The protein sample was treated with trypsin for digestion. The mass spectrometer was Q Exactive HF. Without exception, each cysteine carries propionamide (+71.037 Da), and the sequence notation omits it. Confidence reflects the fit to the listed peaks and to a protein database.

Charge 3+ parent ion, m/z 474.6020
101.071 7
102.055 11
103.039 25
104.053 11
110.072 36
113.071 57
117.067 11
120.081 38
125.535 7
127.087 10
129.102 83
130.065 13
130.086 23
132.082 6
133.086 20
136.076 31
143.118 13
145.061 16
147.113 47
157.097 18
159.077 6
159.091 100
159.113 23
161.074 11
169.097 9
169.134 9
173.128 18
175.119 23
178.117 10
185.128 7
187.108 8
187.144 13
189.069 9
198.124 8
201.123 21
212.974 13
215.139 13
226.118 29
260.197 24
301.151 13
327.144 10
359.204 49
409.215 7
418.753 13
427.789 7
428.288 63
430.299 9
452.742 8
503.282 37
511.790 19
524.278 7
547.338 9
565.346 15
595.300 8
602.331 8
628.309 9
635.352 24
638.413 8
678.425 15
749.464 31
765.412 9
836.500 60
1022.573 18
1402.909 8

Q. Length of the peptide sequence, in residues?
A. Residues: 14.

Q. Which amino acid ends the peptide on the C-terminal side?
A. K, that is, lysine.

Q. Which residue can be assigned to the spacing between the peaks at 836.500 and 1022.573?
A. Spacing 186.073 -> tryptophan (W), residue mass 186.079.

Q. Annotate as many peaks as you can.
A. 147.113 y1; 260.197 y2; 428.288 y4; 565.346 y5; 678.425 y6; 749.464 y7; 836.500 y8; 418.753 y8^2+; 1022.573 y9; 511.790 y9^2+; 145.061 b2; 301.151 b4; 129.102 y1-18; 130.086 y1-17; 503.282 y9-17^2+; 226.118 b3-18; 117.067 a2; 157.097 VG internal; 159.077 SA internal; 159.113 SV-28 internal; 169.097 PA internal; 185.128 AI internal; 187.108 SV internal; 110.072 imm H; 159.091 imm W

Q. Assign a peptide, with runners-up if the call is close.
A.
#1 GSVGVWSAIHPALK: very high